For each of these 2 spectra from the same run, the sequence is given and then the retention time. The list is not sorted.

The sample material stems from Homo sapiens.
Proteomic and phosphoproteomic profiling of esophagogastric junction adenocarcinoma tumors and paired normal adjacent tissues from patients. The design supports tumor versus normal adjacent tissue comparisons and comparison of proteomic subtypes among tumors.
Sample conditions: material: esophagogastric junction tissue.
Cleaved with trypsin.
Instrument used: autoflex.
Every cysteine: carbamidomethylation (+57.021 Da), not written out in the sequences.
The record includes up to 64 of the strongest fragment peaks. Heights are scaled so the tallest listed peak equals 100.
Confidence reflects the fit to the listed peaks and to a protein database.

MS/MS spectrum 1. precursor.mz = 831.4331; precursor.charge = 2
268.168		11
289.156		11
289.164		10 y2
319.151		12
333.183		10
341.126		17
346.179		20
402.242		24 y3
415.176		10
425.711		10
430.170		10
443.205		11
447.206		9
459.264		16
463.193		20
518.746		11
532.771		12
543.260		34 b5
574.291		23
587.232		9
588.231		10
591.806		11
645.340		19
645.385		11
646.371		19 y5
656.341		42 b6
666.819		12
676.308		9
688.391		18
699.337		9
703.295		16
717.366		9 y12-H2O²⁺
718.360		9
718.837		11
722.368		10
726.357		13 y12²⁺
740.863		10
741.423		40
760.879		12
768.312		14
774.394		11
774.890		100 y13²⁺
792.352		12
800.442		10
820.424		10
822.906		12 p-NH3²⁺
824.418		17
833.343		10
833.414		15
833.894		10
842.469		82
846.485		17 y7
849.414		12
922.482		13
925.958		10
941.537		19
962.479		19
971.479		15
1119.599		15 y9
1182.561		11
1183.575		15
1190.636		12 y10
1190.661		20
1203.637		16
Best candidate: IPCTALCTVLMLNR [0.99]
tR = 74.3 min

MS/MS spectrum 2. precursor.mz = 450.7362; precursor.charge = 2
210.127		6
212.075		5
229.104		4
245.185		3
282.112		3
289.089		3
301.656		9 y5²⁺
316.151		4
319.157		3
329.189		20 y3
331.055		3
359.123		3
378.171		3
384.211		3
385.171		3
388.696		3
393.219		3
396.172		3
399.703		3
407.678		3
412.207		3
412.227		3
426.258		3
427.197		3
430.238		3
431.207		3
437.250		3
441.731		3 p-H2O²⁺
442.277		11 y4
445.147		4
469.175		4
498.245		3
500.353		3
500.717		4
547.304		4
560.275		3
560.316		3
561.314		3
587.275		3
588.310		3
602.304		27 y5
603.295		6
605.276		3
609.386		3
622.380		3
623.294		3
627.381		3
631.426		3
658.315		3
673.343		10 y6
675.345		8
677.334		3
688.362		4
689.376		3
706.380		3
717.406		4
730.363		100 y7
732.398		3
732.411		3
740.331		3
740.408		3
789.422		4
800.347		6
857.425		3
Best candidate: GLGACLGPR [0.99]
tR = 24.6 min